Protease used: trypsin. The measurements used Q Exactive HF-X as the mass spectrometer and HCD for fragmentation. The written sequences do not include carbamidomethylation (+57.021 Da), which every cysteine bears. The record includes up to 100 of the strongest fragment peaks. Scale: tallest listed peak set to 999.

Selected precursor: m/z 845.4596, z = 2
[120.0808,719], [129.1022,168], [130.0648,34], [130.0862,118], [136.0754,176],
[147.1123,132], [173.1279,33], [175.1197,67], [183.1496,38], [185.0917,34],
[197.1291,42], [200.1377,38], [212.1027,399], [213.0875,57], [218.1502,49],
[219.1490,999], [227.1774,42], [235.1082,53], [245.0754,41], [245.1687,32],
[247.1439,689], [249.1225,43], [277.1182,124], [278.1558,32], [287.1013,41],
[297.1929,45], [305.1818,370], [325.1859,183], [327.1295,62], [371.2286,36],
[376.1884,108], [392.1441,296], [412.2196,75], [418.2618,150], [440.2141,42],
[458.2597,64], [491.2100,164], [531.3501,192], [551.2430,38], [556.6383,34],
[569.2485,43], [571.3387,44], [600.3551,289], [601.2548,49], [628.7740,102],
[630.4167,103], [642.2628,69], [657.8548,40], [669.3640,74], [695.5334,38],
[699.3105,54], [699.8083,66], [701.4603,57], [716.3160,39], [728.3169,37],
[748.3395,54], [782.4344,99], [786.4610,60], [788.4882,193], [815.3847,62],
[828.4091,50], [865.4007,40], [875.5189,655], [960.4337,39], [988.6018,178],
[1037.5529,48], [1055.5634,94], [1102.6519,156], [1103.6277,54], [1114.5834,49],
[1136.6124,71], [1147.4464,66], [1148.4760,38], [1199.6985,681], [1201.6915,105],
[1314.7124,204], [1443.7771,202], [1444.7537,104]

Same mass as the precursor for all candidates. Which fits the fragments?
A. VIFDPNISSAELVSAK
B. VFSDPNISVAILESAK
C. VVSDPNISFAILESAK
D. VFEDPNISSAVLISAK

D. b and y ions matched in the spectrum: 3 for A, 5 for B, 3 for C and 20 for D.

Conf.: 0.99
Ion assignments: 120.0808 -> Imm-F | 129.1022 -> y1-H2O | 130.0862 -> y1-NH3 | 147.1123 -> y1 | 185.0917 -> internal-DP-CO | 200.1377 -> y2-H2O | 212.1027 -> internal-PN | 213.0875 -> internal-DP | 218.1502 -> y2 | 219.1490 -> a2 | 227.1774 -> internal-LI | 245.0754 -> internal-ED | 247.1439 -> b2 | 249.1225 -> internal-FE-CO | 277.1182 -> internal-FE | 305.1818 -> y3 | 325.1859 -> internal-PNI | 327.1295 -> internal-DPN | 371.2286 -> internal-SAVL | 376.1884 -> b3 | 392.1441 -> internal-FED | 412.2196 -> internal-PNIS | 418.2618 -> y4 | 440.2141 -> internal-DPNI | 491.2100 -> b4 | 531.3501 -> y5 | 600.3551 -> y12++ | 630.4167 -> y6 | 657.8548 -> y13++ | 701.4603 -> y7 | 788.4882 -> y8 | 815.3847 -> b7 | 875.5189 -> y9 | 988.6018 -> y10 | 1102.6519 -> y11 | 1199.6985 -> y12 | 1314.7124 -> y13 | 1443.7771 -> y14